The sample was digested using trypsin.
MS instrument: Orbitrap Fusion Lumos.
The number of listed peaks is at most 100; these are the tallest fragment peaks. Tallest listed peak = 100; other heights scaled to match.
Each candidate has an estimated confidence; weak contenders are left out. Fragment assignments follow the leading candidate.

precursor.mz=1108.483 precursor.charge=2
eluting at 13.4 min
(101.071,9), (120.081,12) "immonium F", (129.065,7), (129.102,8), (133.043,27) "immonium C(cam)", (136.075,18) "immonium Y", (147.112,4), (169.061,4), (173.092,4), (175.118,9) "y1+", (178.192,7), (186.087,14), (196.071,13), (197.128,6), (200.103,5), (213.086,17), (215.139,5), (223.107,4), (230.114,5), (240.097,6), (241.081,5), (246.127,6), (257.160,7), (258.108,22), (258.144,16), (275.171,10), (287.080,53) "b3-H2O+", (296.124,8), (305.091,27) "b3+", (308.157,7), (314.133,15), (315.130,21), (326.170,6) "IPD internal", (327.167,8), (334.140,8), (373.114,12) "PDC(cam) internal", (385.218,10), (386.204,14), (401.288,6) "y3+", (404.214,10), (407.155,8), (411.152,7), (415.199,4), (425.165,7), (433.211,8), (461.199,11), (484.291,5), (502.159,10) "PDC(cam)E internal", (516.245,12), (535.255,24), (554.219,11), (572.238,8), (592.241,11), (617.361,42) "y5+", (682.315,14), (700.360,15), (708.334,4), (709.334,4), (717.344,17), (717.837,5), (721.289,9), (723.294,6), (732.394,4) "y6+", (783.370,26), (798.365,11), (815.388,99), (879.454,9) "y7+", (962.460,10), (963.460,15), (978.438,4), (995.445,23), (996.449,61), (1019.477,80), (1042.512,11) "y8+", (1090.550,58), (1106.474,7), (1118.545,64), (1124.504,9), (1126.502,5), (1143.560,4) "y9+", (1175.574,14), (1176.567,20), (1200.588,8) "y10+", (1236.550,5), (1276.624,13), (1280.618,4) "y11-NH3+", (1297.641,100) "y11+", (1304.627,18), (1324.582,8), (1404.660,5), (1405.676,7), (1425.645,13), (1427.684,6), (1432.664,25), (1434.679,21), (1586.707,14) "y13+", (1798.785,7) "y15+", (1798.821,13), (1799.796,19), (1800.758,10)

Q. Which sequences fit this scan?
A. GSC(cam)IPDC(cam)EPGTYFDSELIR (confidence 0.99)
Probable co-eluting peptide: RVEVSEDFGVGQEITSYTAQEPDTFMEQK, 3+, precursor 1107.51. Ions: y1+ 147.112, y2+ 275.171, b3+ 385.218, y3+ 404.214, y4+ 535.255, b6+ 700.360, y6+ 783.370, b7+ 815.388, b8+ 962.460, y8+ 995.445, b9+ 1019.477, b10+ 1118.545, b11+ 1175.574, b13+ 1432.664